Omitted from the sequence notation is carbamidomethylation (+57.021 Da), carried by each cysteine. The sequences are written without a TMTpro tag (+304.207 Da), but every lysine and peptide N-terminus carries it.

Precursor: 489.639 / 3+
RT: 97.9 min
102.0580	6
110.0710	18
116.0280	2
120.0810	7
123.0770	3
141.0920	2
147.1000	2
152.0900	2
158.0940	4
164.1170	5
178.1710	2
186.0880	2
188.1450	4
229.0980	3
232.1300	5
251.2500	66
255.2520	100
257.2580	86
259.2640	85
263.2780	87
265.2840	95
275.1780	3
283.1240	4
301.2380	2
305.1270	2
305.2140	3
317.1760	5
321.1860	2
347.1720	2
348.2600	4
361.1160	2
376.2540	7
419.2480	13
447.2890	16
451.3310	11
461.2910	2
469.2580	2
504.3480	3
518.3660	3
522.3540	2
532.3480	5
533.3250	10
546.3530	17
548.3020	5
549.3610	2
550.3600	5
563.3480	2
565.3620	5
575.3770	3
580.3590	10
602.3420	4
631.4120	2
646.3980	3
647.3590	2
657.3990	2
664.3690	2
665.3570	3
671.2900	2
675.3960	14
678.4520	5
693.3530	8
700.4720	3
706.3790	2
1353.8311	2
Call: AAVELVEK
Reliability: very likely, 85%
Competing matches: AAEVRANK [long shot, 5%]
Elemental formula: C54[13C]14H117N11[15N]4O19
Monoisotopic mass: 1465.9001 Da
Share of listed intensity explained: 10%
Bonds covered: 5 of 7
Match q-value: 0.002
Protein match: Monofunctional C1-tetrahydrofolate synthase, mitochondrial (Mthfd1l, G3GU10)
Protein positions: 203-210
Protein's organism: Cricetulus griseus
Observed mass: 1465.895 Da
Interpreted peaks, assuming the first: y(2) at 580.3590, y(5)^2 at 461.2910, b(1) at 376.2540, b(2) at 447.2890, b(3) at 546.3530, b(4) at 675.3960, b(4)-H2O at 657.3990, a(1) at 348.2600, a(3) at 518.3660, tag ion at 305.2140

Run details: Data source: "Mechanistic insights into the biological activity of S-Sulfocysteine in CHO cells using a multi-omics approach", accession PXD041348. The sample material stems from Cricetulus griseus. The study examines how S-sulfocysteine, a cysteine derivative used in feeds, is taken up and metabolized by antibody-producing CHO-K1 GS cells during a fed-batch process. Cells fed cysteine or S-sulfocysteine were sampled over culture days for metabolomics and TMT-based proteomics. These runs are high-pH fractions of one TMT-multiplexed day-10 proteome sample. Recorded for this sample: run type: fraction series; strain: CHO-K1 GS; material: cells; extract: tryptic peptides, high pH reversed-phase fraction; fraction: fraction 3. For digestion, trypsin was used. Spectra were acquired on timsTOF Pro.